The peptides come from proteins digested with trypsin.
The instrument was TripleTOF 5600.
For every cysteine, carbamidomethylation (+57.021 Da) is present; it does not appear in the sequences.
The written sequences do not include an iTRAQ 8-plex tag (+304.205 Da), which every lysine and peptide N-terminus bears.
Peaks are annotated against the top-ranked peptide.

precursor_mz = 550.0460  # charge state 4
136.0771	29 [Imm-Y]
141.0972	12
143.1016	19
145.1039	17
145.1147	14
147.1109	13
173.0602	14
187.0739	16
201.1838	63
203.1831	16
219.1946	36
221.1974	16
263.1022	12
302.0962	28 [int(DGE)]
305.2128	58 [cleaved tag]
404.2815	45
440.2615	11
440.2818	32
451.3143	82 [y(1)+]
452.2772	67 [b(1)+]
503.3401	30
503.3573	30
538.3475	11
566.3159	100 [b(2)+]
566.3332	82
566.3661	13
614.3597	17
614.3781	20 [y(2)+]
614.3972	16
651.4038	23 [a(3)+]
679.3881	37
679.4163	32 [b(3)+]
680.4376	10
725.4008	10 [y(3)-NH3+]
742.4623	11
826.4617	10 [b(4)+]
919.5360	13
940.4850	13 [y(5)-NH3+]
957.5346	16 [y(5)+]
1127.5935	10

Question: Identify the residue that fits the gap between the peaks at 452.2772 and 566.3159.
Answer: The distance between the peaks is 114.0387, which fits the residue mass of asparagine (N), 114.0429.

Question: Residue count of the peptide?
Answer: It has 13 residues.

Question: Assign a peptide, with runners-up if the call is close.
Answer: FNLFDGEISQQYK - 99%

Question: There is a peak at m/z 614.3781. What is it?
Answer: Ion: y(2)+. m/z: 614.3781. Corresponds to the last 2 residues (YK), charge 1+.

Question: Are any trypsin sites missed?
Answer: None present.

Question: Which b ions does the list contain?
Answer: b1, b2, b3 and b4.